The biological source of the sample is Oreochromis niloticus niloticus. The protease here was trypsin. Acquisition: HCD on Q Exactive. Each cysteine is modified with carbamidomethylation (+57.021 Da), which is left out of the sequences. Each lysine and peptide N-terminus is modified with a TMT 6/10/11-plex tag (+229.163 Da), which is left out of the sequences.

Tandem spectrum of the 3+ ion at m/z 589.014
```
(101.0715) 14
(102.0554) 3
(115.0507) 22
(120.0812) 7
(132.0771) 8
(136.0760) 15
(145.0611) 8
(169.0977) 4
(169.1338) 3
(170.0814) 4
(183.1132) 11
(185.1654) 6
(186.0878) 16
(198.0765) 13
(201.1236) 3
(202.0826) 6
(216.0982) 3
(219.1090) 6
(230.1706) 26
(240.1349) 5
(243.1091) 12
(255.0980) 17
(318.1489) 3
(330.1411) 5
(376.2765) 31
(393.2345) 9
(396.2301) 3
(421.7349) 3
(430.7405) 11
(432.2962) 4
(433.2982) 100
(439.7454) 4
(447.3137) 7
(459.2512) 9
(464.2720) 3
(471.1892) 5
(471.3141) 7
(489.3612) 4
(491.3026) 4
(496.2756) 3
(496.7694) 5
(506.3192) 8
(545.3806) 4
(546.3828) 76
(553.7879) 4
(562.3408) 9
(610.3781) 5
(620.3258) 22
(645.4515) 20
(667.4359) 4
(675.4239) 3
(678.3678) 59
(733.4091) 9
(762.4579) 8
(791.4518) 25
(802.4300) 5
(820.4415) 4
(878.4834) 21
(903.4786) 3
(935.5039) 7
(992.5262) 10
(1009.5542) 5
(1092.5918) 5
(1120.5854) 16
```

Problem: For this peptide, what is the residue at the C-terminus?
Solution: The residue is lysine (K).

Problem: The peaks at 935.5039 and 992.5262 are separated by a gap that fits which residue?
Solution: The gap comes to 57.0223. The residue that fits is glycine (G), residue mass 57.0215.

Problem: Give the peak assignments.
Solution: y1 +K = 376.2765, y2 +G = 433.2982, y3 +L = 546.3828, y4 +V = 645.4515, b1 +Y = 393.2345, b2 +L = 506.3192, b4 +GD = 678.3678, b5 +L = 791.4518, b6 +S = 878.4834, b7 +G = 935.5039, b8 +G = 992.5262, b9 +Q = 1120.5854, a9 = 1092.5918, int. GG = 115.0507, int. SG = 145.0611, int. LS-H2O = 183.1132, int. GQ = 186.0878, int. LS = 201.1236, int. SGG = 202.0826, int. GGQ = 243.1091, int. SGGQ = 330.1411, imm(Q) = 101.0715, imm(Y) = 136.0760, whole tag = 230.1706

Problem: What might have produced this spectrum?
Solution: YLGDLSGGQVLGK [99%]

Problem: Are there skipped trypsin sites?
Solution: No, none.

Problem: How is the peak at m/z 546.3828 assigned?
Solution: For m/z 546.3828, the assignment is y3: the last 3 residues (LGK), charge 1+.

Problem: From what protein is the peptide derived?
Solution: Heme oxygenase (HMOX1, A0A669B1F9), residues 143 to 155.